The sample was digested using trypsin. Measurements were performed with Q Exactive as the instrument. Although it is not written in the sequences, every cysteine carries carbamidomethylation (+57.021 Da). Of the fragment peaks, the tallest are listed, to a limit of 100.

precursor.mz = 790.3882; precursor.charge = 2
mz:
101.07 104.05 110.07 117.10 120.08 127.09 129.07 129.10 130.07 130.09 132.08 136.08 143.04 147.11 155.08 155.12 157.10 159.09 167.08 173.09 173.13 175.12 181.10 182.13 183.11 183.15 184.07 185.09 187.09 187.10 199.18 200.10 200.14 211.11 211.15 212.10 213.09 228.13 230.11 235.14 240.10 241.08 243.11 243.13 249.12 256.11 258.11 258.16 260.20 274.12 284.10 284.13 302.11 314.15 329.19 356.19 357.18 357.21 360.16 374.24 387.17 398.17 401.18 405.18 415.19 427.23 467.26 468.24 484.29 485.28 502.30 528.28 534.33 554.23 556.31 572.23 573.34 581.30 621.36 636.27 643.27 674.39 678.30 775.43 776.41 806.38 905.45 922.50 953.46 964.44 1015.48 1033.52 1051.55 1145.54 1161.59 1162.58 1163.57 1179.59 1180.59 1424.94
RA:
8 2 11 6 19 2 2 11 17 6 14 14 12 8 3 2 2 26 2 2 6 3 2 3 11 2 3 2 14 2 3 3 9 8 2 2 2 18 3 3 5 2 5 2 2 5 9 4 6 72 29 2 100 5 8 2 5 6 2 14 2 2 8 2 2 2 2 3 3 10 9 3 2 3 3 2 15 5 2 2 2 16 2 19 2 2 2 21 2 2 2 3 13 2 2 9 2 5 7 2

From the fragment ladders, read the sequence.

Precursor m/z 790.3882, charge 2+, neutral mass 1578.762 Da.

y ions in order from the C-terminus, measured from water plus a proton (19.018):
y1 147.11: +128.09 = K
y2 260.20: +113.09 = L/I
y3 374.24: +114.04 = N
y4 502.30: +128.06 = Q
y5 573.34: +71.04 = A
y6 674.39: +101.05 = T
y7 775.43: +101.04 = T
y8 922.50: +147.07 = F
y9 1051.55: +129.05 = E
Between the last y ion and the whole peptide (MH+): 528.22 = an unresolved gap

b series | from N-terminus | start H+ (1.007):
b2 302.11: +301.10 = a gap that could be D + W
b3 401.18: +99.07 = V

Between the cleavages of b 401.18 and y 1051.55, by the precursor mass: 128.05 = Q

These steps get as far as [gap 301.10]VQEFTTAQNLK, leaving the gaps open. Any L could be I.

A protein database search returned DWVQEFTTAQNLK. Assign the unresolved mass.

301.10 = DW (calculated 301.106)
Peptide mass: 1578.768 Da (calculated).

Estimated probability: 0.99
Ion assignments:
147.11 y1
260.20 y2
374.24 y3
502.30 y4
573.34 y5
674.39 y6
775.43 y7
922.50 y8
1051.55 y9
302.11 b2
401.18 b3
129.10 y1-H2O
130.09 y1-NH3
357.21 y3-NH3
484.29 y4-H2O
485.28 y4-NH3
556.31 y5-NH3
1161.59 y10-H2O
1162.58 y10-NH3
581.30 y10-H2O 2+
284.10 b2-H2O
274.12 a2
155.08 TA-H2O internal
173.09 TA internal
200.10 AQ internal
200.14 VQ-CO internal
228.13 VQ internal
230.11 QE-CO internal
240.10 QE-H2O internal
243.11 QN internal
249.12 FT internal
258.11 QE internal
314.15 AQN internal
356.19 QNL internal
357.18 VQE internal
387.17 QEF-H2O internal
405.18 QEF internal
415.19 TAQN internal
427.23 AQNL internal
101.07 immonium Q
120.08 immonium F
159.09 immonium W